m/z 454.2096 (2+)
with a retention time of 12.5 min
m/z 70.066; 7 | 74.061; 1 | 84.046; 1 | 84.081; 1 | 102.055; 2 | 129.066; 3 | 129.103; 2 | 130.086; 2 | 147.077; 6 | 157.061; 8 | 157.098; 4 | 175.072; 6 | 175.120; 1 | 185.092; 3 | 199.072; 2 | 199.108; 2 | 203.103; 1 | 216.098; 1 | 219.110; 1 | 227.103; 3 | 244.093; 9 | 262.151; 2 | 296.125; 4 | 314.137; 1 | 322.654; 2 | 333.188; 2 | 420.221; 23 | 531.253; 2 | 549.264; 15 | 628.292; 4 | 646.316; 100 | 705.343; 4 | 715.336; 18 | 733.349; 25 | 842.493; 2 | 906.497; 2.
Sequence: SSSPESASR, 99%
Mods: none | Elemental formula: C34H58N12O17 | Calculated mass: 906.4043 Da | Cleavages seen: 7 of 8 | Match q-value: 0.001 | Protein: Transcription cofactor vestigial-like protein 4 (VGLL4, Q14135) | Location: 260-268 | Measured neutral mass: 906.405 Da
Interpreted peaks:
m/z 70.066; 7 = immonium P | 74.061; 1 = ? | 84.046; 1 = immonium E-H2O | 84.081; 1 = ? | 102.055; 2 = immonium E | 129.066; 3 = ? | 129.103; 2 = ? | 130.086; 2 = ? | 147.077; 6 = a2+ | 157.061; 8 = b2-H2O+ | 157.098; 4 = internal SP-CO | 175.072; 6 = b2+ | 175.120; 1 = y1+ | 185.092; 3 = internal SP | 199.072; 2 = ? | 199.108; 2 = internal PE-CO | 203.103; 1 = ? | 216.098; 1 = ? | 219.110; 1 = ? | 227.103; 3 = internal PE | 244.093; 9 = b3-H2O+ | 262.151; 2 = y2+ | 296.125; 4 = internal SPE-H2O | 314.137; 1 = internal SPE | 322.654; 2 = ? | 333.188; 2 = y3+ | 420.221; 23 = y4+ | 531.253; 2 = y5-H2O+ | 549.264; 15 = y5+ | 628.292; 4 = ? | 646.316; 100 = y6+ | 705.343; 4 = ? | 715.336; 18 = y7-H2O+ | 733.349; 25 = y7+ | 842.493; 2 = ? | 906.497; 2 = ?.

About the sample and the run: Material from Homo sapiens was analysed. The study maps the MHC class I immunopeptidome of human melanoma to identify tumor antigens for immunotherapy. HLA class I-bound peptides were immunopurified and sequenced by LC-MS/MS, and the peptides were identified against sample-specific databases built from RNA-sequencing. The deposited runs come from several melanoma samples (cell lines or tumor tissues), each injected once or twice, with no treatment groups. Experimental condition: extract: MHC class I immunoprecipitated peptides. Sample preparation did not include digestion with a protease. For these measurements the instrument was orbitrap.